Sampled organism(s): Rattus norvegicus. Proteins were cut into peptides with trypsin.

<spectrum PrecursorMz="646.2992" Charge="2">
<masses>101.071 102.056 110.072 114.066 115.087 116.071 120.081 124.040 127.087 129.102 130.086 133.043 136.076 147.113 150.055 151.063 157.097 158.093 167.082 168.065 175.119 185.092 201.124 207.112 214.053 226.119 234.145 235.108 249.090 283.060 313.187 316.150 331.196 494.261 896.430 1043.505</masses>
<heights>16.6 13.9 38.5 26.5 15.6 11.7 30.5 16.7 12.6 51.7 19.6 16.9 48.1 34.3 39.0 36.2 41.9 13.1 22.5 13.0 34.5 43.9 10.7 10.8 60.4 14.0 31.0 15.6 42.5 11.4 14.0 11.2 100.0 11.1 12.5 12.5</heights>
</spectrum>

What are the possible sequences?
TM(ox)FSLDSYPSK - 0.99

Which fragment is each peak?
y1 +K (147.113), y2 +S (234.145), y3 +P (331.196), y4 +Y (494.261), y8 (896.430), y9 +F (1043.505), b2 +TM(ox) (249.090), y1-H2O (129.102), y1-NH3 (130.086), y3-H2O (313.187), b2-CH4SO (185.092), int. SLD (316.150), immonium F (120.081), immonium Y (136.076)

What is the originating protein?
Collagen alpha-3(VI) chain (Col6a3, A0A8I6AHL9), residues 292 to 302; number of other genes with the same peptide: 1.

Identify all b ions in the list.
b2.